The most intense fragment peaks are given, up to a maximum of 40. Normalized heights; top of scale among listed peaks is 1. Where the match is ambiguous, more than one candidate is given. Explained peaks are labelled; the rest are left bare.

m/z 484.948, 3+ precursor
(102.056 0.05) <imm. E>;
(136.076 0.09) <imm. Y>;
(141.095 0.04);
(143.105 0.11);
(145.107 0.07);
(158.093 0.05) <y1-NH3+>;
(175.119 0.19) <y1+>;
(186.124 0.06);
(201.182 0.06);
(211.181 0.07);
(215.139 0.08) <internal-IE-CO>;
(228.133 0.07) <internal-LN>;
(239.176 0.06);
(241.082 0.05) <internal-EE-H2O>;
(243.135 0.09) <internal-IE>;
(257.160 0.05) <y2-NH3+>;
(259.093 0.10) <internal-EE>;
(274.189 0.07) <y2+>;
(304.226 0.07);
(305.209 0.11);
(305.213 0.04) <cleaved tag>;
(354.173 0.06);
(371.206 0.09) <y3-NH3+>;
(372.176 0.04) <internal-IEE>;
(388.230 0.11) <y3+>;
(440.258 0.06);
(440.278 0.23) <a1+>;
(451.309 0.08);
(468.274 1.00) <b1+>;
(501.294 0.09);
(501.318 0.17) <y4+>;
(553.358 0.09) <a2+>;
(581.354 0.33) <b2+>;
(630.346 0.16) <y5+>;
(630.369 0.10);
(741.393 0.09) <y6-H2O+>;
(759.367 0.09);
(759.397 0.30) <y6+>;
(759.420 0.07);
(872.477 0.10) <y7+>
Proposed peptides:
  (+304.21)-YIIEELNVR (0.99)
Chemical formula: C59[13C]7H109N16[15N]O19 | Calculated monoisotopic mass: 1451.8291 Da | Source protein: isoleucine--tRNA ligase (IARS1, A0ABI7X2A0) | Protein's organism: Felis catus | Measured neutral mass: 1451.822 Da | Order not shown by the fragments: none

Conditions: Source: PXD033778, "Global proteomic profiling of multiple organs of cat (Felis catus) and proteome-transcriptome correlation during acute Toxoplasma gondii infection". Biological source: Felis catus. The sample: time: 7 days post-infection. Enzymatic digestion was performed using trypsin. The measurements were made on TripleTOF 5600.